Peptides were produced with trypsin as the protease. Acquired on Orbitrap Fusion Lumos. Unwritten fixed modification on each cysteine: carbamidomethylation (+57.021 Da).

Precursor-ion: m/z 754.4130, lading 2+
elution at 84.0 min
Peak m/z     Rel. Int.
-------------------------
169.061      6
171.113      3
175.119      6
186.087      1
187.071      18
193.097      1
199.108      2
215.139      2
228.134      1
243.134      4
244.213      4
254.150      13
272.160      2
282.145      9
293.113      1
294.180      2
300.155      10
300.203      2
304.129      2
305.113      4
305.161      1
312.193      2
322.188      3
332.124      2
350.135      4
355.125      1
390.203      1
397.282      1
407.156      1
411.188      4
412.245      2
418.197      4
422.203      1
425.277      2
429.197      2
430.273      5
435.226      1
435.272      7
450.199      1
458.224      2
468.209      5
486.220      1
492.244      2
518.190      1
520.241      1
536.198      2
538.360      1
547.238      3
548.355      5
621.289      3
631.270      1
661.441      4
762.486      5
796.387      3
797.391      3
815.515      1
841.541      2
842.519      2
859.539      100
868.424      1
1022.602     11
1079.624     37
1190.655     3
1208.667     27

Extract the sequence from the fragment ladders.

A precursor at m/z 754.4130 with charge 2+ means a neutral mass of 1506.811 Da.

The y ladder begins at 19.018 (water plus a proton) and is read from the C-terminus:
y1 175.119: +156.101 = R
y2 322.188: +147.069 = F
y3 435.272: +113.084 = L/I
y4 548.355: +113.083 = L/I
y5 661.441: +113.086 = L/I
y6 762.486: +101.045 = T
y7 859.539: +97.053 = P
y8 1022.602: +163.063 = Y
y9 1079.624: +57.022 = G
y10 1208.667: +129.043 = E
Delta mass, final y ion to intact peptide (MH+): 299.15 = a mass that would fit L/I + W

In the b series, reading runs from the N-terminus and begins at a proton (1.007):
b 187.071: +186.064 = a mass that would fit W, or A + D, or E + G
b 300.155: +113.084 = L/I
b 429.197: +129.042 = E
b 486.220: +57.023 = G

These steps get as far as [186.064]LEGYPTLLLFR, leaving the gaps open. I and L are not distinguished.

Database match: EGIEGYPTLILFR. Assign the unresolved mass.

- EG: calculated 186.064, observed 186.064
The whole peptide comes to 1506.808 Da, against 1506.811 measured.

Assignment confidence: 99%
Fragment assignments: 859.539 y7, 1079.624 y9, 1208.667 y10, 187.071 b2, 1022.602 y8, 300.155 b3, 282.145 b3-H2O, 435.272 y3, 175.119 y1, 169.061 b2-H2O, 548.355 y4, 430.273 y7++, 762.486 y6, 468.209 b5-H2O, 243.134 internal-IE, 350.135 internal-EGY, 661.441 y5, 411.188 b4-H2O, 322.188 y2, 171.113 internal-GI, 1190.655 y10-H2O, 332.124 internal-EGY-H2O, 272.160 a3, 842.519 y7-NH3, 425.277 internal-PTLI, 312.193 internal-PTL, 215.139 internal-TL, 294.180 internal-PTL-H2O, 458.224 a5, 429.197 b4, 199.108 internal-PT, 538.360 internal-PTLIL, 486.220 b5, 631.270 b6-H2O, 305.161 y2-NH3